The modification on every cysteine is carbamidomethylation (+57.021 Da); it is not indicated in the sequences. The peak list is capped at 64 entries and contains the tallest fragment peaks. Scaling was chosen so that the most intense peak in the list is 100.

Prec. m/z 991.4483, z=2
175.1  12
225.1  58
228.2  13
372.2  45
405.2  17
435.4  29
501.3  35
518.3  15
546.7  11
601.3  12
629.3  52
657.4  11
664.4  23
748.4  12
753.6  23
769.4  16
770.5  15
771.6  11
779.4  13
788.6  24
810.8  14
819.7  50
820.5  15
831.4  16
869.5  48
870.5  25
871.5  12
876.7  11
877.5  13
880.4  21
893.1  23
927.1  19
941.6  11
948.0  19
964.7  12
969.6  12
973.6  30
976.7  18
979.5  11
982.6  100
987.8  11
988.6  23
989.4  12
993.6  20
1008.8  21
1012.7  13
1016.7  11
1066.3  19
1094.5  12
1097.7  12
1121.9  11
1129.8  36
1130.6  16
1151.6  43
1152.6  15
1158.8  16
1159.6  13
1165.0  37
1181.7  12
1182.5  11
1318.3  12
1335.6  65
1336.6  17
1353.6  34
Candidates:
1. SHFEQW(ox)GTLTDCVVMR, 90%
PTMs: oxidation on W6 | Monoisotopic mass: 1980.8822 Da | Matched intensity: 39% | Bonds covered: 13 of 15 | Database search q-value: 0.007 | Precursor neutral mass: 1980.882 Da | Stretches of unproven order: C12-V13, V14-M15
Fragment annotation: y1 = 175.1; y3 = 405.2; y5 = 664.4; y6 = 779.4; y7 = 880.4; y8 = 993.6; y9 = 1094.5; y10 = 1151.6; y11 = 1353.6; y15²⁺ = 948.0; b2 = 225.1; b3 = 372.2; b4 = 501.3; b5 = 629.3; b6 = 831.4; a5 = 601.3; prec-H2O²⁺ = 982.6; y10+i = 1152.6

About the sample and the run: The biological source of the sample is Homo sapiens. Enzyme used for proteolysis: trypsin. The measurements used Orbitrap Fusion Lumos as the mass spectrometer and HCD for fragmentation. Low-resolution MS/MS; allow 0.5 m/z on fragment masses.